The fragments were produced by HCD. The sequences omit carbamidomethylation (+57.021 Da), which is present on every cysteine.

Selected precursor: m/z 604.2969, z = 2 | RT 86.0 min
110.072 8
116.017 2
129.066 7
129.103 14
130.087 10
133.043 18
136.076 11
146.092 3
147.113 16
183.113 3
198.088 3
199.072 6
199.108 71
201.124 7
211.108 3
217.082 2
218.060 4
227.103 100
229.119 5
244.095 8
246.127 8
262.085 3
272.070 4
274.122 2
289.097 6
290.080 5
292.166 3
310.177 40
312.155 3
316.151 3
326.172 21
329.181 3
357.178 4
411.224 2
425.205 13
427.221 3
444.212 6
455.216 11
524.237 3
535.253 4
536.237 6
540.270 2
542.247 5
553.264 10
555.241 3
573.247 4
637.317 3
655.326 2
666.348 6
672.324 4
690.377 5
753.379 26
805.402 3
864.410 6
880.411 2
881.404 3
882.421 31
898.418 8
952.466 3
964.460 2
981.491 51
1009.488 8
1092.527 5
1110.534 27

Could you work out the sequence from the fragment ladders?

The precursor appears at m/z 604.2969 with charge 2+; its neutral mass is 1206.579 Da.

Beginning at water plus a proton (19.018), read the y ions from the C-terminus:
y1 147.113: +128.095 = K
y2 310.177: +163.064 = Y
y3 425.205: +115.028 = D
y4 553.264: +128.059 = Q
y5 666.348: +113.084 = L/I
y6 753.379: +87.031 = S
y7 882.421: +129.042 = E
y8 981.491: +99.070 = V
y9 1110.534: +129.043 = E
Between the last y ion and the whole peptide (MH+): 97.05 = P

b-ion series, N-terminus onward, starting at 1.007 (a proton):
b2 227.103: +226.096 = a gap that fits E + P (order open)
b3 326.172: +99.069 = V
b4 455.216: +129.044 = E
b5 542.247: +87.031 = S
b6 655.326: +113.079 = L/I
b8 898.418: +243.092 = a gap that fits D + Q, or E + N, or G + W (order open)
Beyond the last b ion, up to the whole peptide (MH+, less water): 291.16 = a gap that fits K + Y (order open)

The matched sequence, PEVESLQDYK, has a theoretical mass of 1206.577 Da. The steps do not tell L from I, so the letters chosen there are not shown by the ladders.

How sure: very high, 99%
Fragment matches:
129.103,y1-H2O
130.087,y1-NH3
136.076,Y immonium
147.113,y1
183.113,int SL-H2O
199.072,int ES-H2O
199.108,a2
201.124,int SL
211.108,int EV-H2O
217.082,int ES
227.103,b2
229.119,int EV
244.095,int QD
292.166,y2-H2O
310.177,y2
316.151,int VES
326.172,b3
329.181,int SLQ
357.178,int LQD
425.205,y3
427.221,a4
444.212,int SLQD
455.216,b4
524.237,b5-H2O
535.253,y4-H2O
536.237,y4-NH3
542.247,b5
553.264,y4
637.317,b6-H2O
655.326,b6
666.348,y5
753.379,y6
864.410,y7-H2O
880.411,b8-H2O
882.421,y7
898.418,b8
964.460,y8-NH3
981.491,y8
1092.527,y9-H2O
1110.534,y9